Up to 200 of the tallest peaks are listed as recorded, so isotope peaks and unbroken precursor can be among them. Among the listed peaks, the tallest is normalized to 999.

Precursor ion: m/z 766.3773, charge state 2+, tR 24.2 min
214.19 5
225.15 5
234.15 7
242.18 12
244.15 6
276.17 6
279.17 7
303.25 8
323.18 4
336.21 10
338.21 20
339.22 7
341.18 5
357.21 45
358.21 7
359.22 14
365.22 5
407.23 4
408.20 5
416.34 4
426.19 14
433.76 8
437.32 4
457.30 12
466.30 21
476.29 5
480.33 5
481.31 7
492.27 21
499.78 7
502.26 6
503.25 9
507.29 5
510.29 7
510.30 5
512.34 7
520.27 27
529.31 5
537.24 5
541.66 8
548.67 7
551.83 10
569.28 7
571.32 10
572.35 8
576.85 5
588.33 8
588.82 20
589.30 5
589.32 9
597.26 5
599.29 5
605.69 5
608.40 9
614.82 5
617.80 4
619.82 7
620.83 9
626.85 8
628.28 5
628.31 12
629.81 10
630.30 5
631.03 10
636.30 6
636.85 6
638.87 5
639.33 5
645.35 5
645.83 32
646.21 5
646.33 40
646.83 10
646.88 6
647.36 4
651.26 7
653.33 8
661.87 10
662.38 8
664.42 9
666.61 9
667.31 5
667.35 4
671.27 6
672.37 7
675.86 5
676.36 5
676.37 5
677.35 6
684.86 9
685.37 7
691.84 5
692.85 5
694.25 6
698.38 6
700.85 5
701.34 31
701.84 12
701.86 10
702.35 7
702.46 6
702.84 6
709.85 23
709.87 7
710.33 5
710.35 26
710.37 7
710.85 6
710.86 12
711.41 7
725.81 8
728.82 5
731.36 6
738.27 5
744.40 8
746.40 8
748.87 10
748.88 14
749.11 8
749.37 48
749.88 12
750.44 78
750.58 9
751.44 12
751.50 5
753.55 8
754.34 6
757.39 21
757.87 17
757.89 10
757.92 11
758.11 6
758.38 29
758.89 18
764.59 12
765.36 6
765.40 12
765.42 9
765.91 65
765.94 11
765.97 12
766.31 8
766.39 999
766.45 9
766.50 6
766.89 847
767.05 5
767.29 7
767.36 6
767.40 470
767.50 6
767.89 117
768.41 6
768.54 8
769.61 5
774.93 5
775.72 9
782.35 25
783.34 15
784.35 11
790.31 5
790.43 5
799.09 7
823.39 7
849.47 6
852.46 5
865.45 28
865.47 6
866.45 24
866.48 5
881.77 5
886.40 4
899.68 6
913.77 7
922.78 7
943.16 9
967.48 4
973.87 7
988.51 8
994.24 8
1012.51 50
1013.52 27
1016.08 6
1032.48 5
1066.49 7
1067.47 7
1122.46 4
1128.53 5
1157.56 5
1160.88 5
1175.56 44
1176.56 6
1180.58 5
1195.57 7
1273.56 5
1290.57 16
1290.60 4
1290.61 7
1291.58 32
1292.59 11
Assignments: 338.21 [y2 +RY], 466.30 [y3 +K], 750.44 [y6 +GNL], 865.45 [y7 +D], 1012.51 [y8 +F], 1175.56 [y9 +Y], 588.33 [y9²⁺], 1290.57 [y10 +D], 645.83 [y10²⁺], 709.85 [y11²⁺ +Q], 242.18 [b2 +LQ], 357.21 [b3 +D], 520.27 [b4 +Y], 667.31 [b5 +F], 782.35 [b6 +D], 1066.49 [b9 +GNL], 676.36 [y5-NH3], 1157.56 [y9-H2O], 1273.56 [y10-NH3], 225.15 [b2-NH3], 502.26 [b4-H2O], 503.25 [b4-NH3], 214.19 [a2], 492.27 [a4], 639.33 [a5], 757.39 [precursor-H2O²⁺], 358.21 [b3 M+1], 783.34 [b6 M+1], 1013.52 [y8 M+1]
Potential peptides:
  LQDYFDGNLKRY: secure
Modifications: none; Molecular formula: C70H102N18O21; Theoretical neutral mass: 1530.7467 Da; Precursor error: -4.3 ppm; Share of listed intensity explained: 13%; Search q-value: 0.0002; Protein: Protein disulfide-isomerase A3 (PDIA3, P30101); Protein positions: 353-364; Protein's organism: Homo sapiens; Residues the ladder does not order: G7-L9, R11-Y12

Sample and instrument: The biological material was derived from Homo sapiens. The sample: material: neural retina; clinical group: healthy (no visual impairment). Peptides were produced with chymotrypsin as the protease. Which instrument? timsTOF Pro 2. Expect fragment mass errors of up to 0.5 m/z.